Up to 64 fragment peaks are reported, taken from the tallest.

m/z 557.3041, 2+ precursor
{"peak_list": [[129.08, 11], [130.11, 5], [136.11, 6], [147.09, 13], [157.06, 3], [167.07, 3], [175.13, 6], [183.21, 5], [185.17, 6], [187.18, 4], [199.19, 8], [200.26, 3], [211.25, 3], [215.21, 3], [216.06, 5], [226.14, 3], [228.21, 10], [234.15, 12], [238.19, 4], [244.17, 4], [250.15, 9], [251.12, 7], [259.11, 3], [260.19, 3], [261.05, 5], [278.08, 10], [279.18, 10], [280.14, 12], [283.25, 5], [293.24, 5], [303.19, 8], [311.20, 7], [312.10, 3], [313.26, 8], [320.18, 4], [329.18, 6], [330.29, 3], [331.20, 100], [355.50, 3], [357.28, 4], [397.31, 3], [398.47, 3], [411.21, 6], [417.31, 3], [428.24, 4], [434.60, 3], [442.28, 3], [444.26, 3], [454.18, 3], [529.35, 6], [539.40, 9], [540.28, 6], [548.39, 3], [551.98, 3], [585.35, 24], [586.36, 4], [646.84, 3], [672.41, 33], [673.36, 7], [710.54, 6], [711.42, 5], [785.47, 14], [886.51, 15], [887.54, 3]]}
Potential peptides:
- LNTLSPANGAR, probability 99%
Formula: C46H80N16O16
Error: -0.2 ppm
Cleavages seen: 7 of 10
Source protein: Large ribosomal subunit protein uL15 (rplO, P57572)
Position in protein: 3-13
Precursor neutral mass: 1112.594 Da
Marked peaks: {"672.41": "y7", "585.35": "y6", "886.51": "y9", "785.47": "y8", "228.21": "b2", "303.19": "y3", "311.20": "b3-H2O", "673.36": "y7 iso1", "175.13": "y1", "329.18": "b3", "529.35": "b5", "293.24": "y6²⁺", "586.36": "y6 iso1", "417.31": "y4", "887.54": "y9 iso1", "442.28": "b4"}

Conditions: The origin of the sample is Buchnera aphidicola str. APS (Acyrthosiphon pisum). Conditions of this sample: strain: APS (symbiont of Acyrthosiphon pisum); material: Buchnera cells isolated from pea aphids; host: Acyrthosiphon pisum line LSR1, 4th instar. For digestion, trypsin was used. Instrument used: Orbitrap Fusion. Fragments were measured at unit resolution, so match them within 0.5 m/z.